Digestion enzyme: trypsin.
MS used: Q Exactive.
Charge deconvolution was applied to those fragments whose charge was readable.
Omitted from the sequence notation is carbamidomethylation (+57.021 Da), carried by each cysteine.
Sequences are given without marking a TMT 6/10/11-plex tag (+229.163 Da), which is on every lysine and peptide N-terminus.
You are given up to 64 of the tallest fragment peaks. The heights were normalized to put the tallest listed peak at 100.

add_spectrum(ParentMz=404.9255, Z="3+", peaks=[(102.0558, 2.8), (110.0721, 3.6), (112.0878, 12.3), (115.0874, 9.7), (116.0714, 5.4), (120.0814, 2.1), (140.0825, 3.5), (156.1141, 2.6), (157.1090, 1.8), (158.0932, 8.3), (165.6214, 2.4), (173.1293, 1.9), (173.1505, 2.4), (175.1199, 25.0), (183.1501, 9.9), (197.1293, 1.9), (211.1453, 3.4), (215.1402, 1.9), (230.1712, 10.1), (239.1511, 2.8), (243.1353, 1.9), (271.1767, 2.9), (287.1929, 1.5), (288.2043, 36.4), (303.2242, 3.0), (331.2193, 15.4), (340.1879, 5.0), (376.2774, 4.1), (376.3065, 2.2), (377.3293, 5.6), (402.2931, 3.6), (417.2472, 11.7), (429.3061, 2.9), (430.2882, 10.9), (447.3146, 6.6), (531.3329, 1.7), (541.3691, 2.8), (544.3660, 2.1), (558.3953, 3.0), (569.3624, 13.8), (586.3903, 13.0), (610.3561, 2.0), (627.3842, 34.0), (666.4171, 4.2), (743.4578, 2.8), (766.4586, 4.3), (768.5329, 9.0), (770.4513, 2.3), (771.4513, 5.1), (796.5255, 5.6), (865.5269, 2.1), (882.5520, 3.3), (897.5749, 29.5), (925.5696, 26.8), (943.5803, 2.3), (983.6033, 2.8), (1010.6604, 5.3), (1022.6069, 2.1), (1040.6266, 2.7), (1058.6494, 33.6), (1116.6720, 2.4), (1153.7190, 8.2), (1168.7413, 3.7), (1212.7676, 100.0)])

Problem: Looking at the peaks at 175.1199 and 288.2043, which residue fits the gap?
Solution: The gap is 113.0844, which matches leucine or isoleucine (L/I), residue mass 113.0841.

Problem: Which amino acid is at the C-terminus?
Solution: R (arginine).

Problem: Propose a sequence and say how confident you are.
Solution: TVRPIEIR (firm)

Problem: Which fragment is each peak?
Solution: 175.1199 [y1], 288.2043 [y2], 417.2472 [y3], 627.3842 [y5], 882.5520 [y7], 331.2193 [b1], 430.2882 [b2], 586.3903 [b3], 796.5255 [b5], 925.5696 [b6], 157.1090 [y1-H2O], 158.0932 [y1-NH3], 271.1767 [y2-NH3], 610.3561 [y5-NH3], 766.4586 [y6-NH3], 865.5269 [y7-NH3], 569.3624 [b3-NH3], 666.4171 [b4-NH3], 303.2242 [a1], 402.2931 [a2], 558.3953 [a3], 768.5329 [a5], 897.5749 [a6], 1212.7676 [prec], 183.1501 [int(PI-CO)], 211.1453 [int(PI)], 215.1402 [int(IE-CO)], 243.1353 [int(IE)], 340.1879 [int(PIE)], 102.0558 [imm E], 112.0878 [imm R-NH3], 230.1712 [intact tag]

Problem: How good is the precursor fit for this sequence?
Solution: m/z (calc) = 404.9257; error = -0.5 ppm.

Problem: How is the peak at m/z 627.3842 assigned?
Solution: The signal at m/z 627.3842 is annotated y5: the last 5 residues (PIEIR), charge 1+.